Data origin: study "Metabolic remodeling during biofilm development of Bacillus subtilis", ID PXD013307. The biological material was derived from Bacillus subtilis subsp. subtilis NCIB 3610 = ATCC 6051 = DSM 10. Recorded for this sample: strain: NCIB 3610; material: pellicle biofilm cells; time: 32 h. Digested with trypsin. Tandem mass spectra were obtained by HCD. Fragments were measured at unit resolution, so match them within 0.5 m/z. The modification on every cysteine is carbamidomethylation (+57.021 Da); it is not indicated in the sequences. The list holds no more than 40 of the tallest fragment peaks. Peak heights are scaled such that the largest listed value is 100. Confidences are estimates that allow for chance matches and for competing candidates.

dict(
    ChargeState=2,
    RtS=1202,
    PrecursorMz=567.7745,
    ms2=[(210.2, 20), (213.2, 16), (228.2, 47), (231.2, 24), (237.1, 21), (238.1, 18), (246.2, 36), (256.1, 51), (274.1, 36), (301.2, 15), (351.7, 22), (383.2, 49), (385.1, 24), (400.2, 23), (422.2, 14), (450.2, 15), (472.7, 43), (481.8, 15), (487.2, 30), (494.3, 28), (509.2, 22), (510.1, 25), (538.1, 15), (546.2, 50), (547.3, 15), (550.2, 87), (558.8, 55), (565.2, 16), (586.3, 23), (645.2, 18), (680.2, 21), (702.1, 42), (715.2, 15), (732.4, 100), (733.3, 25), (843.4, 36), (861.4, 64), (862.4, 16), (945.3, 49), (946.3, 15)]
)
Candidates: {"DGTESVYHVK": "99%"}
Chemical formula: C49H75N13O18
Error: -0.8 ppm
Source protein: Resolvase homolog YokA (yokA, O32006)
Protein positions: 340-349
Protein's organism: Bacillus subtilis
Measured neutral mass: 1133.534 Da
Assignments:
246.2 → y2
383.2 → y3
546.2 → y4
732.4 → y6
861.4 → y7
481.8 → y8(2+)
274.1 → b3
228.2 → y2-H2O
256.1 → b3-H2O
385.1 → b4-H2O
558.8 → prec-H2O(2+)
547.3 → y4 iso1
733.3 → y6 iso1
862.4 → y7 iso1